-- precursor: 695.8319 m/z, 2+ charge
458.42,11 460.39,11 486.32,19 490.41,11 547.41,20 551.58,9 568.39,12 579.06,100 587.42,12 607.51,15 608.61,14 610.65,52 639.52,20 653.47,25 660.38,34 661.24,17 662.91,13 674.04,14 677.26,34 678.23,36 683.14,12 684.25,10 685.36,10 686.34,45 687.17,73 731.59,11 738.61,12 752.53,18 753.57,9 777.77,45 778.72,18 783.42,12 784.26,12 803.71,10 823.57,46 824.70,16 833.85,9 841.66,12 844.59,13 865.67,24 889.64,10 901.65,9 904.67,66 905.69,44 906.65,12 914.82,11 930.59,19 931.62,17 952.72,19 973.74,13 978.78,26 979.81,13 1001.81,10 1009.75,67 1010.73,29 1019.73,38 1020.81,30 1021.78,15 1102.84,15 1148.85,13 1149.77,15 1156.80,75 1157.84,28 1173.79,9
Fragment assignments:
547.41,y5
660.38,y6 +I
823.57,y7 +Y
952.72,y8 +E
1009.75,y9 +G
1156.80,y10 +F
579.06,y10 2+
568.39,b5
731.59,b6 +Y
844.59,b7 +I
973.74,b8 +E
1102.84,b9 +E
1173.79,b10 +A
687.17,parent-H2O 2+
661.24,y6 13C
824.70,y7 13C
1010.73,y9 13C
1157.84,y10 13C
Best match: AYFGEYIEEAAK, 99%
PTMs: none
Mass error: +2.9 ppm
Backbone bonds with an ion: 9 of 11
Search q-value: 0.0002
Precursor neutral mass: 1389.649 Da
Order taken from the database: A1-Y2, A11-K12

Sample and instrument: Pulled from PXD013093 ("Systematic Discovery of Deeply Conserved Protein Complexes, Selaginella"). The sample analysed here came from Selaginella moellendorffii. Conditions of this sample: run type: fraction series; material: green tissue; extract: native protein extract, size exclusion chromatography; fraction: SEC fraction 12. Digestion enzyme: trypsin. These spectra were measured on Orbitrap Fusion Lumos. Fragments were measured at unit resolution, so match them within 0.5 m/z.